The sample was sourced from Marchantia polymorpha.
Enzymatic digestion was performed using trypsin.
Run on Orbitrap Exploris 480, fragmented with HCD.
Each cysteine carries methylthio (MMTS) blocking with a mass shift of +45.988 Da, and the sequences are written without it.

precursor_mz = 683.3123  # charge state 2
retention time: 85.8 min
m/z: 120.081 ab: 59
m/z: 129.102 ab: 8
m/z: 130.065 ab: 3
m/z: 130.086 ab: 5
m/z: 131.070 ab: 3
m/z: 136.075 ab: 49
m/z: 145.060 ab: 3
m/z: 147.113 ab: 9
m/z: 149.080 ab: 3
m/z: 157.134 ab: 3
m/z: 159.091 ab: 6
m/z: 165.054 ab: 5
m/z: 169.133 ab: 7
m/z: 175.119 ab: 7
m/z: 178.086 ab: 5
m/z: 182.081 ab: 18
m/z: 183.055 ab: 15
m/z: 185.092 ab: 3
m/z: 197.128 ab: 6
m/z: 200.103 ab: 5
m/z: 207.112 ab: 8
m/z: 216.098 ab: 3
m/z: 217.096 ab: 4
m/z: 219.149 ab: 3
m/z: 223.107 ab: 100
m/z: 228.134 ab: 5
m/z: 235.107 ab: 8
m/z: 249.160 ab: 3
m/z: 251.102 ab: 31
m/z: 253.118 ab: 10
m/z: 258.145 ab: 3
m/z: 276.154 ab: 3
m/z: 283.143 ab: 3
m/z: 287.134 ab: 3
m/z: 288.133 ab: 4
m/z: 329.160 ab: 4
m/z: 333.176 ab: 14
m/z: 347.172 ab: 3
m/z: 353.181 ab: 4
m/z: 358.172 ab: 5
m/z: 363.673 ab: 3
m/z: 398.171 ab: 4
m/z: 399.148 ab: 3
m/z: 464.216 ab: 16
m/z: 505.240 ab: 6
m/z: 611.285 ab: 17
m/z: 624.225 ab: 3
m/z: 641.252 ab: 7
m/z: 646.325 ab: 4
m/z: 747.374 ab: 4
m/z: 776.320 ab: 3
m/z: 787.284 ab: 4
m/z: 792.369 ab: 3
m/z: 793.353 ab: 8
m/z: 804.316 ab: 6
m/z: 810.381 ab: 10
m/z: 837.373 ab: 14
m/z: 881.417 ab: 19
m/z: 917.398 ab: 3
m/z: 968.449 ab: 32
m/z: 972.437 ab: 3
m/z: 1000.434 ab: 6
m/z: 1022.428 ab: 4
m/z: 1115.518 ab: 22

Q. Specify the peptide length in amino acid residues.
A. Number of residues: 12.

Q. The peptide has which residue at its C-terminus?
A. Lysine, symbol K.

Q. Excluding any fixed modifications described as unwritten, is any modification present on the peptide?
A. The answer is no.

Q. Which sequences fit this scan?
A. SYFSAQAFMGEK
Probability: 99%
Close rivals: none close

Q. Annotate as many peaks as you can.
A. 223.11 [a2], 120.08 [immonium F], 136.08 [immonium Y], 968.45 [y9], 251.10 [b2], 1115.52 [y10], 881.42 [y8], 611.29 [y5], 464.22 [y4], 333.18 [y3], 810.38 [y7], 147.11 [y1], 207.11 [internal FS-CO], 793.35 [y7-NH3], 129.10 [y1-H2O], 235.11 [internal FS], 200.10 [internal AQ], 358.17 [internal SAQA], 130.09 [y1-NH3], 217.10 [internal FS-H2O], 398.17 [b3], 276.15 [y2], 347.17 [internal QAF], 287.13 [internal SAQ], 792.37 [y7-H2O], 258.15 [y2-H2O]

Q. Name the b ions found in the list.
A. b2 and b3.